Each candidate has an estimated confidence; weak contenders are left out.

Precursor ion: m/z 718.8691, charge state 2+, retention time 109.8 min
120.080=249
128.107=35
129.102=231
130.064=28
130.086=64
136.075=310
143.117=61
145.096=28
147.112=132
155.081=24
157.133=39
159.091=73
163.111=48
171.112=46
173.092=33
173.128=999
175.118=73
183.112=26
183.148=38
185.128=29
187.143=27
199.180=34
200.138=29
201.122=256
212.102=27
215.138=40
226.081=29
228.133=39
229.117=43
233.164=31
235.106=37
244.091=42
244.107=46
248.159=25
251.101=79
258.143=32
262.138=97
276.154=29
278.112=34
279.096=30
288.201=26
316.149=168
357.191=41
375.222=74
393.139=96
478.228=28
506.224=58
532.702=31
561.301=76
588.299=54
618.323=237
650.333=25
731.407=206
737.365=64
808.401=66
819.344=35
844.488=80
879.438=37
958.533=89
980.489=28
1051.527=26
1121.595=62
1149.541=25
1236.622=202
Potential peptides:
* TVDYNIIGWLDK: 99%
Mass error: -7.7 ppm
Backbone bonds with an ion: 10 of 11
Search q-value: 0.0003
Source protein: Myosin-4 (Myh4, Q5SX39)
Protein positions: 588-599
Species: Mus musculus
Measured neutral mass: 1435.724 Da
Peptide ends: one end was not made by the enzyme
Fragment matches:
- 173.13: a2
- 136.08: imm. Y
- 201.12: b2
- 618.32: y5
- 129.10: y1-H2O
- 731.41: y6
- 1236.62: y10
- 316.15: b3
- 147.11: y1
- 262.14: y2
- 393.14: internal-DYN
- 958.53: y8
- 844.49: y7
- 251.10: internal-DY-CO
- 561.30: y4
- 375.22: y3
- 159.09: imm. W
- 130.09: y1-NH3
- 1121.60: y9
- 143.12: internal-IG-CO
- 506.22: internal-DYNI
- 171.11: internal-IG
- 244.11: internal-GW
- 229.12: internal-LD
- 357.19: internal-IGW
- 228.13: internal-NI
- 278.11: internal-YN
- 279.10: internal-DY
- 200.14: internal-NI-CO
- 183.11: b2-H2O

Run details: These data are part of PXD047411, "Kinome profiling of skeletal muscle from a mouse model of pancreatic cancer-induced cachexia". The origin of the sample is Mus musculus. The sample: strain: C57BL/6J; material: quadriceps muscle; extract: multiplexed kinase inhibitor bead enrichment. Peptides were produced with trypsin as the protease. Spectra were acquired by HCD fragmentation; the instrument was Q Exactive HF.